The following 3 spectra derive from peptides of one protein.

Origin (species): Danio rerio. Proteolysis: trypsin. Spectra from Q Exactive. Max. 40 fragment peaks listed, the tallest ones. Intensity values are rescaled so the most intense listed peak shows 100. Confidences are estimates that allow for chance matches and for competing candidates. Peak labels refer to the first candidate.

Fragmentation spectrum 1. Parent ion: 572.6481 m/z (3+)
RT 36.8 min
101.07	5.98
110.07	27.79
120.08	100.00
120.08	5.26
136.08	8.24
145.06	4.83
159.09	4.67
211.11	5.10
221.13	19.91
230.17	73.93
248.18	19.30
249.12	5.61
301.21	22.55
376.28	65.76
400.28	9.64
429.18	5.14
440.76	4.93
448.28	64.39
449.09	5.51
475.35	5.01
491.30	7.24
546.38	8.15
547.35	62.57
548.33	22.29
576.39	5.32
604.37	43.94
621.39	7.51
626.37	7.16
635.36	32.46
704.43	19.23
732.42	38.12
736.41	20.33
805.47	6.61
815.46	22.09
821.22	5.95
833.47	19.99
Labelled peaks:
* 376.28 = y1 +K[TMT6plex]
* 491.30 = y2 +D
* 548.33 = y3 +G
* 635.36 = y4 +S
* 736.41 = y5 +T
* 301.21 = b1 +[TMT6plex]-A
* 448.28 = b2 +F
* 547.35 = b3 +V
* 604.37 = b4 +G
* 732.42 = b5 +Q
* 833.47 = b6 +T
* 815.46 = b6-H2O
* 704.43 = a5
* 805.47 = a6
* 145.06 = int. SG
* 221.13 = int. TF-CO
* 249.12 = int. TF
* 101.07 = imm(Q)
* 120.08 = imm(F)
* 230.17 = intact tag
Best hit: [TMT6plex]-AFVGQTFTSGDK[TMT6plex]
How sure: very high, 99%

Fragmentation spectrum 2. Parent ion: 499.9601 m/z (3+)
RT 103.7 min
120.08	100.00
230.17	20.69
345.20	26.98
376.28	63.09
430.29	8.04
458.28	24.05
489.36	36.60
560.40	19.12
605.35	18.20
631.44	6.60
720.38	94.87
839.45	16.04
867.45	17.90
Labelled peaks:
* 376.28 = y1 +K[TMT6plex]
* 489.36 = y2 +L
* 560.40 = y3 +A
* 631.44 = y4 +A
* 345.20 = b1 +[TMT6plex]-D
* 458.28 = b2 +I
* 605.35 = b3 +F
* 720.38 = b4 +D
* 867.45 = b5 +F
* 430.29 = a2
* 839.45 = a5
* 120.08 = imm(F)
* 230.17 = intact tag
Best hit: [TMT6plex]-DIFDFAALK[TMT6plex]
How sure: very high, 99%

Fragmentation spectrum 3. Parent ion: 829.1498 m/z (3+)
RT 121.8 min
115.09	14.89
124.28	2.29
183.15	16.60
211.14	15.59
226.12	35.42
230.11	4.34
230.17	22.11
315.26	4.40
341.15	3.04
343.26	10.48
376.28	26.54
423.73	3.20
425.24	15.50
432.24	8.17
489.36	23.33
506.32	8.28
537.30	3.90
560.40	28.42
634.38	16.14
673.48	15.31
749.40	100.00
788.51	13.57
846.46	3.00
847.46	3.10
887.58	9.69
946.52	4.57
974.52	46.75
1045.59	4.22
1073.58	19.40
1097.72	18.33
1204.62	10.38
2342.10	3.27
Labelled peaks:
* 376.28 = y1 +K[TMT6plex]
* 489.36 = y2 +L
* 560.40 = y3 +A
* 673.48 = y4 +I
* 788.51 = y5 +D
* 887.58 = y6 +V
* 1097.72 = y8 +PL
* 343.26 = b1 +[TMT6plex]-I
* 506.32 = b2 +Y
* 634.38 = b3 +Q
* 749.40 = b4 +D
* 846.46 = b5 +P
* 974.52 = b6 +Q
* 1073.58 = b7 +V
* 1204.62 = b8 +M
* 315.26 = a1
* 946.52 = a6
* 1045.59 = a7
* 183.15 = int. PL-CO
* 211.14 = int. PL
* 226.12 = int. PQ
* 341.15 = int. QDP
* 425.24 = int. PLVD
* 230.17 = intact tag
* 847.46 = b5 isotope
Best hit: [TMT6plex]-IYQDPQVMLAPLVDIALK[TMT6plex]
How sure: very high, 99%

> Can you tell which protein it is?
Phosphoglucomutase-1 (pgm1, Q7SXW7).

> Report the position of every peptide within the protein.
DIFDFAALK (200-208), AFVGQTFTSGDK (452-463), IYQDPQVMLAPLVDIALK (527-544).

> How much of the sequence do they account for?
In residues: 39 of 561, or 7%.